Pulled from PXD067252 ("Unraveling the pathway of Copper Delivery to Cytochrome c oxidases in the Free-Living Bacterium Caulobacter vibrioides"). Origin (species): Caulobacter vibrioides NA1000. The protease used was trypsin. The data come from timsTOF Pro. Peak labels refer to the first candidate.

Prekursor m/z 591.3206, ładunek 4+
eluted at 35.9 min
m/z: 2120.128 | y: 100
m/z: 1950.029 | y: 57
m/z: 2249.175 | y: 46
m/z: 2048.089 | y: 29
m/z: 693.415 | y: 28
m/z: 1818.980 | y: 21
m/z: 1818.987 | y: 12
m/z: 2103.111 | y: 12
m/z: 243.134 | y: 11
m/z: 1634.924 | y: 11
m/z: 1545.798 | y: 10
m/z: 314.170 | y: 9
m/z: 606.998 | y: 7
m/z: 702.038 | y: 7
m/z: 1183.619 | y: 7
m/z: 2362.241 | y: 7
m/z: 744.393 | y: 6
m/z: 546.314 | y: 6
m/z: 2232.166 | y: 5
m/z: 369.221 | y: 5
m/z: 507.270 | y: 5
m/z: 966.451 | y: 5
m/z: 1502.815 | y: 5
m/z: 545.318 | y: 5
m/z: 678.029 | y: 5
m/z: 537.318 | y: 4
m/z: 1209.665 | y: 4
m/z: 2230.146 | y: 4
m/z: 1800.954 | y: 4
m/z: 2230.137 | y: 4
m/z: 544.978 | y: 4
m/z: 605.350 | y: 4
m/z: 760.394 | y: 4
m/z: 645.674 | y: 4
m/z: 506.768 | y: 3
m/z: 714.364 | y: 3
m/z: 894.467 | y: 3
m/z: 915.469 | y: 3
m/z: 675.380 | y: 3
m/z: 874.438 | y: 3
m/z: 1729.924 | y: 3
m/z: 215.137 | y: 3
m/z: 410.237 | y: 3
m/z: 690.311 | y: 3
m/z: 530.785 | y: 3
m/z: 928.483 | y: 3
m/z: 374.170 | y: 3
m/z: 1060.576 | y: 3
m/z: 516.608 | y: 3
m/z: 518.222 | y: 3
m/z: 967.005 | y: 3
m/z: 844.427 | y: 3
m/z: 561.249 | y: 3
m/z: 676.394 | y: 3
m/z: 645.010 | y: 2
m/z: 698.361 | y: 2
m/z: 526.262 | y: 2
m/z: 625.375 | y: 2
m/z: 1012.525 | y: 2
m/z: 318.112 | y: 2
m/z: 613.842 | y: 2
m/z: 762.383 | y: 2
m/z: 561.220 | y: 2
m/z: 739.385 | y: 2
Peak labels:
* 215.137 = a2
* 243.134 = b2
* 314.170 = b3
* 318.112 = internal MAD
* 369.221 = y3
* 530.785 = y19^4
* 544.978 = y14^3
* 605.350 = y5-NH3
* 606.998 = y16^3
* 613.842 = y11^2
* 676.394 = y6-NH3
* 693.415 = y6
* 928.483 = y8-NH3
* 967.005 = y17-NH3^2
* 1060.576 = y19^2
* 1502.815 = y13-NH3
* 1729.924 = y15-H2O
* 1818.987 = y16
* 1950.029 = y17
* 2103.111 = y19-NH3
* 2120.128 = y19
* 2232.166 = y20-NH3
* 2249.175 = y20
Assignment: IEAVMADLHRPLAHDAPRPPR
Confidence: 90%
PTMs: none
Error: +1.9 ppm
Intensity explained: 61%
Bond coverage: 9 of 20
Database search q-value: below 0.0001
Taxon: Caulobacter vibrioides
Order not fixed by the main ion series: A6-D7, L8-R10, P11-D15, A16-R18, P19-R21